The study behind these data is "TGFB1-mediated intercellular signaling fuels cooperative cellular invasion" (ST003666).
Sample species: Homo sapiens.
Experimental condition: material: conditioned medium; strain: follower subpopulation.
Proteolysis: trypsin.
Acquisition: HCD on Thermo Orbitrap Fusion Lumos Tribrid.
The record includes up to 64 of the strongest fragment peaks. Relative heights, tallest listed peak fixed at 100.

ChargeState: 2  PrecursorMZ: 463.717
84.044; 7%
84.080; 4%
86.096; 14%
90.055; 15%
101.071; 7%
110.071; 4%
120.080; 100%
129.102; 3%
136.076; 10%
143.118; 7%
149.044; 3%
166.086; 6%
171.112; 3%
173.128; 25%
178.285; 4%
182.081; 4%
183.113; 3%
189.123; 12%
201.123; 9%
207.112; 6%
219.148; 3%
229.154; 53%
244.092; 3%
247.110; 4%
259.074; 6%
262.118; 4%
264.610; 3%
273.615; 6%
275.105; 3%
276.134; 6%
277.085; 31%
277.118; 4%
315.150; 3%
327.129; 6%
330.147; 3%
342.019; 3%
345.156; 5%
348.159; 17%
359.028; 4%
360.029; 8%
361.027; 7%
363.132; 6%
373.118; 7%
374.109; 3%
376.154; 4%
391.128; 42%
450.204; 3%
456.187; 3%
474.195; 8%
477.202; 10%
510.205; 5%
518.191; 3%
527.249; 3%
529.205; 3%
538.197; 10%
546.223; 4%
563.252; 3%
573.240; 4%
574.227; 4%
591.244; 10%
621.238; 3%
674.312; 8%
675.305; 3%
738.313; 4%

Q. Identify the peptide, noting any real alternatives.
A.
1. TVM(ox)ENFVA (99%)

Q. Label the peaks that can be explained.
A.
- immonium E-H2O, 84.04
- y1, 90.06
- immonium F, 120.08
- y2-H2O, 171.11
- a2, 173.13
- b2-H2O, 183.11
- y2, 189.12
- b2, 201.12
- b3-H2O, 330.15
- b3, 348.16
- int M(ox)EN-H2O, 373.12
- int VM(ox)E, 376.15
- int M(ox)EN, 391.13
- b4, 477.20
- b5-CH4SO, 527.25
- int M(ox)ENF, 538.20
- a5, 563.25
- b5-H2O, 573.24
- b5, 591.24
- b6-CH4SO, 674.31
- b6, 738.31

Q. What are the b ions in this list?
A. b2, b3, b4, b5 and b6.

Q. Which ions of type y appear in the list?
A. y1 and y2.